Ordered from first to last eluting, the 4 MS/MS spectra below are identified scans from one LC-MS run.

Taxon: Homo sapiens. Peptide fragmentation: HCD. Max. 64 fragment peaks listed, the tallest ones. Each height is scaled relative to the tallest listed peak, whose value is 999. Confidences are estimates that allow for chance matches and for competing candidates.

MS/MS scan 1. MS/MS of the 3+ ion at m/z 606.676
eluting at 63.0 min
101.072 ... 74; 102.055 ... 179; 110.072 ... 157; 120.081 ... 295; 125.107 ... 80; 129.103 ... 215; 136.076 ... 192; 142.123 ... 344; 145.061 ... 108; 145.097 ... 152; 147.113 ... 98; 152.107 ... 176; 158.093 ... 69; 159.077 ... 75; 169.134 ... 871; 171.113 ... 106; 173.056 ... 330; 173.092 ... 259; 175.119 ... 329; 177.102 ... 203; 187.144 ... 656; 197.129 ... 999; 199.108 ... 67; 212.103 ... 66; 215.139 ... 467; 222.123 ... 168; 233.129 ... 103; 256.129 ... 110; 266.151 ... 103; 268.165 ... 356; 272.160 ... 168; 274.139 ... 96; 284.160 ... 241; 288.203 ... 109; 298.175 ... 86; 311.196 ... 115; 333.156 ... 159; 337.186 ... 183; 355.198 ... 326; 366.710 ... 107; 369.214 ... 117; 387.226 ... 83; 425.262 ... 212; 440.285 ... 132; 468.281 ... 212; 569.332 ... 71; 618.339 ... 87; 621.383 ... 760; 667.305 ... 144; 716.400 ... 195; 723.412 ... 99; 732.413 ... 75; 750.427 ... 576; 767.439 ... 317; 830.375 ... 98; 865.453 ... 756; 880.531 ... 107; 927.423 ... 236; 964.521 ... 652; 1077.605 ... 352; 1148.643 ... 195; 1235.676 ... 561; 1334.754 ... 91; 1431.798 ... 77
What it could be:
1) LTATPVSALVDEPVHIR (99%)
Share of listed intensity explained: 68%; Backbone bonds with an ion: 13 of 16; Protein: Bile acid-CoA:amino acid N-acyltransferase (BAAT, Q14032); Position in protein: 4-20; Measured neutral mass: 1817.006 Da
Identified fragments: 197.129 [b2-H2O], 621.383 [y5], 865.453 [y7], 187.144 [a2], 964.521 [y8], 750.427 [y6], 1235.676 [y11], 215.139 [b2], 268.165 [b3-H2O], 1077.605 [y9], 175.119 [y1], 355.198 [int. PVSA], 173.092 [int. TA], 284.160 [int. PVS], 425.262 [y3], 468.281 [int. PVSAL], 716.400 [y13^2+], 1148.643 [y10], 102.055 [imm. E], 272.160 [int. SAL], 110.072 [imm. H], 145.097 [int. TA-CO], 369.214 [b4-H2O], 311.196 [y5^2+], 256.129 [int. TAT-H2O], 288.203 [y2], 366.710 [y6-H2O^2+], 171.113 [int. TP-CO], 266.151 [int. PVS-H2O], 274.139 [int. TAT], 1334.754 [y12], 618.339 [y11^2+], 298.175 [int. TPV], 387.226 [b4], 1431.798 [y13], 159.077 [int. SA], 732.413 [y6-H2O], 158.093 [y1-NH3], 199.108 [int. TP]

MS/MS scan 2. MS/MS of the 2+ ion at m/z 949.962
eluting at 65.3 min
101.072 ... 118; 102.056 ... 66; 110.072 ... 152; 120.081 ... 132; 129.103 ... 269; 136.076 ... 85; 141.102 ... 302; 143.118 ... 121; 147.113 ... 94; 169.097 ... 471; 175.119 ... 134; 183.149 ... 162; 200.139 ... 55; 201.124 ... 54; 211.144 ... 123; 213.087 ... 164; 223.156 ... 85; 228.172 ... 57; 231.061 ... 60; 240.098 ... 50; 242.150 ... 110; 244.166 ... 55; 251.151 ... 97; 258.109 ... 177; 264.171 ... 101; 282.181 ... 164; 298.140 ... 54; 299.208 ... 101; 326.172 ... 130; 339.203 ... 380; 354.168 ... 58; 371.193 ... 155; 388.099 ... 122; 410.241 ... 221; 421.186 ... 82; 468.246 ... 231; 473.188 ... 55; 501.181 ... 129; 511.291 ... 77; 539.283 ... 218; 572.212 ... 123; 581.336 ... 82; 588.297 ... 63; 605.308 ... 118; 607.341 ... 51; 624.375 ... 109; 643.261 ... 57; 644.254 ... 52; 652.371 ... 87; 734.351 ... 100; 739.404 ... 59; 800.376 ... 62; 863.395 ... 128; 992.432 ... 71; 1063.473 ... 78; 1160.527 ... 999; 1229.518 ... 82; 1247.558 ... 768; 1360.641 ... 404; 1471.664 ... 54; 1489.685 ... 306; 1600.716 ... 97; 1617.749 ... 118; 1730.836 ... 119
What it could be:
1) APLQELSPAEEEALRMD (99%)
Share of listed intensity explained: 72%; Backbone bonds with an ion: 12 of 16; Protein: 4-hydroxy-2-oxoglutarate aldolase, mitochondrial (HOGA1, Q86XE5); Position in protein: 304-320; Measured neutral mass: 1897.909 Da
Identified fragments: 1160.527 [y10], 1247.558 [y11], 169.097 [b2], 1360.641 [y12], 339.203 [int. PLQ], 1489.685 [y13], 141.102 [a2], 468.246 [int. PLQE], 410.241 [b4], 539.283 [b5], 258.109 [int. QE], 282.181 [b3], 183.149 [int. PL-CO], 371.193 [int. LQE], 863.395 [y7], 211.144 [int. PL], 1730.836 [y15], 1617.749 [y14], 101.072 [imm. Q], 605.308 [y5], 242.150 [int. LQ], 624.375 [a6], 264.171 [b3-H2O], 734.351 [y6], 1600.716 [y14-NH3], 652.371 [b6], 421.186 [y3], 1063.473 [y9], 511.291 [a5], 992.432 [y8], 102.056 [imm. E], 800.376 [y14-H2O^2+], 739.404 [b7], 1471.664 [y13-H2O], 298.140 [int. PAE], 201.124 [int. LS], 240.098 [int. QE-H2O]

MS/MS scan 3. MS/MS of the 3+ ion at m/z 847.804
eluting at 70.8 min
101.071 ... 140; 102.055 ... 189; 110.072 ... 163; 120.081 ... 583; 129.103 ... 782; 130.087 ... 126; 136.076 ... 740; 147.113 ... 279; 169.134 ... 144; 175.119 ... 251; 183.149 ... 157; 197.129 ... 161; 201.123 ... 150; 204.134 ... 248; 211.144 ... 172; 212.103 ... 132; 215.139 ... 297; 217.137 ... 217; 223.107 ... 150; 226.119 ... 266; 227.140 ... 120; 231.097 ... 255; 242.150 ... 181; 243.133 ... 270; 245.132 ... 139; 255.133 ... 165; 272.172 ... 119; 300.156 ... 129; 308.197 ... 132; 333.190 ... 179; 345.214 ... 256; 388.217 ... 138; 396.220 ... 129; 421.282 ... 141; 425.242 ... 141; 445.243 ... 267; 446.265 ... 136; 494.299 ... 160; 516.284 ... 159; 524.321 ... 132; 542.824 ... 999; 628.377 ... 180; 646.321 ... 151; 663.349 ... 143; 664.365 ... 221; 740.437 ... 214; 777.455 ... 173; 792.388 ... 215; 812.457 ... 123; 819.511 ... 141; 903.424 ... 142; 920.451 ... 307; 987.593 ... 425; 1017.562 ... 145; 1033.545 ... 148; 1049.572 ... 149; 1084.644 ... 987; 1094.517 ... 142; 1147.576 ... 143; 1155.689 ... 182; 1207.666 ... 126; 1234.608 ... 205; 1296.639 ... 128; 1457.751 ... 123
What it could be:
1) YSPQGLKPVVSTEAPPIIFATPTK (90%)
Share of listed intensity explained: 50%; Backbone bonds with an ion: 9 of 23; Protein: Cytochrome c oxidase subunit 7A2-like, mitochondrial (COX7A2L, O14548); Position in protein: 21-44; Measured neutral mass: 2540.390 Da
Identified fragments: 542.824 [y10^2+], 1084.644 [y10], 129.103 [y1-H2O], 136.076 [imm. Y], 120.081 [imm. F], 987.593 [y9], 147.113 [y1], 345.214 [y3], 664.365 [y6], 102.055 [imm. E], 1155.689 [y11], 777.455 [y7], 494.299 [y9^2+], 646.321 [b6], 223.107 [a2], 421.282 [int. PPII], 101.071 [imm. Q], 446.265 [y4], 308.197 [int. PPI], 524.321 [int. PQGLK], 300.156 [int. TPT], 130.087 [y1-NH3], 1457.751 [b14]

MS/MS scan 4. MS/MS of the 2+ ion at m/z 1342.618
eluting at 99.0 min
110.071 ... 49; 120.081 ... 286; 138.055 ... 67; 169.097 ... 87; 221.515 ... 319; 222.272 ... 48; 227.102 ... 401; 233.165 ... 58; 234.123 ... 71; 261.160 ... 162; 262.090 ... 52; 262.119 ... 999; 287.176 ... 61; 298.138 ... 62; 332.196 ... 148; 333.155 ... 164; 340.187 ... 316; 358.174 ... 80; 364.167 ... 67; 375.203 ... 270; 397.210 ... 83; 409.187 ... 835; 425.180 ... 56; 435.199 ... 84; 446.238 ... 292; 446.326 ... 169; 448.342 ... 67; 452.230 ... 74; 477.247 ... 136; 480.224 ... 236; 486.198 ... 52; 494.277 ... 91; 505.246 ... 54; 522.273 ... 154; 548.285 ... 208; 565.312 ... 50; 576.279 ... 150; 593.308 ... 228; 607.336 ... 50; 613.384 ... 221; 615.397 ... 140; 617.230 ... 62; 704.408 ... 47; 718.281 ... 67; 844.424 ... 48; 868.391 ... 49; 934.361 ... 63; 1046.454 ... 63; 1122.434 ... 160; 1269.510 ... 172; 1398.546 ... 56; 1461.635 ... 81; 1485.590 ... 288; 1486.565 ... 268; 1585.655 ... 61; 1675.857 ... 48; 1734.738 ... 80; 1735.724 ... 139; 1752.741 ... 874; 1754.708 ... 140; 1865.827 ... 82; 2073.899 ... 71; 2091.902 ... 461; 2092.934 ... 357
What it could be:
1) FNFLAPELPAVSEFSTSETMGHSAD (99%)
Share of listed intensity explained: 67%; Backbone bonds with an ion: 14 of 24; Protein: Trifunctional enzyme subunit beta, mitochondrial (HADHB, P55084); Position in protein: 204-228; Measured neutral mass: 2683.221 Da
Identified fragments: 262.119 [b2], 1752.741 [y17], 409.187 [b3], 2091.902 [y20], 227.102 [int. PE], 340.187 [int. PEL], 446.238 [int. NFLA], 1485.590 [y14], 120.081 [imm. F], 375.203 [int. NFL], 593.308 [b5], 1269.510 [y12], 261.160 [int. FL], 1122.434 [y11], 522.273 [b4], 576.279 [b5-NH3], 332.196 [int. FLA], 494.277 [a4], 169.097 [int. AP], 1865.827 [y18], 1734.738 [y17-H2O], 2073.899 [y20-H2O], 234.123 [a2], 718.281 [y7], 1046.454 [y20^2+], 934.361 [y9], 617.230 [y6], 298.138 [int. APE], 233.165 [int. FL-CO], 1398.546 [y13], 505.246 [b4-NH3], 486.198 [y5], 565.312 [a5], 110.071 [imm. H]